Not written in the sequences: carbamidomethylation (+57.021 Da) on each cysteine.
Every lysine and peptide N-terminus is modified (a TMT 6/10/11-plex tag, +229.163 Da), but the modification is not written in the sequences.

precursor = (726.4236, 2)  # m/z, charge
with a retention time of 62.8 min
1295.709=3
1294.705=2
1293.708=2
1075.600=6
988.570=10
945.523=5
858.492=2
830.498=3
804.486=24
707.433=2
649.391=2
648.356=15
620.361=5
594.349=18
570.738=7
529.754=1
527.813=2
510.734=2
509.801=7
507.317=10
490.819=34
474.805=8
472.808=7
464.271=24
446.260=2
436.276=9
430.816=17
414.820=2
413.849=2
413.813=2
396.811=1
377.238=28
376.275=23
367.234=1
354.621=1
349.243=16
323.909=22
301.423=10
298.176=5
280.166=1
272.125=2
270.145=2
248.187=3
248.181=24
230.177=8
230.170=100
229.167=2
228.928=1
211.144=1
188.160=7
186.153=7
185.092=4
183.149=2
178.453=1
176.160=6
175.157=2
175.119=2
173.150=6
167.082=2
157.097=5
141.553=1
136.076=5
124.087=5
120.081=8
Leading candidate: FSPSPLSMK
Assignment confidence: 99%
Modified residues: only the fixed ones; Elemental formula: C61[13C]8H112N12[15N]2O17S; Theoretical neutral mass: 1450.8260 Da; Error: +4.6 ppm; Explained intensity: 58%; Bond coverage: 8 of 8; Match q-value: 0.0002; Neutral mass: 1450.833 Da
Peaks accounted for:
* 230.170 = tag ion
* 377.238 = b1
* 804.486 = y5
* 464.271 = b2
* 376.275 = y1
* 594.349 = y3
* 349.243 = a1
* 648.356 = b4
* 507.317 = y2
* 988.570 = y7
* 436.276 = a2
* 120.081 = imm F
* 1075.600 = y8
* 945.523 = b7
* 620.361 = a4
* 298.176 = int(SPL)
* 830.498 = a6
* 446.260 = y6^2+
* 858.492 = b6
* 707.433 = y4
* 272.125 = int(SPS)
* 280.166 = int(SPL-H2O)

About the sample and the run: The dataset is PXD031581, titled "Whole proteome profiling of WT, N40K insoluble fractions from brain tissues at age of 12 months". The sample comes from Mus musculus. Recorded for this sample: run type: fraction series; material: hippocampus; time: 12 months of age; extract: RIPA-insoluble fraction (8 M urea, 2% SDS); tmt mix: wild type and N40K transgenic; fraction: 33. Peptides were generated by digestion with trypsin. Acquisition: HCD on Q Exactive HF.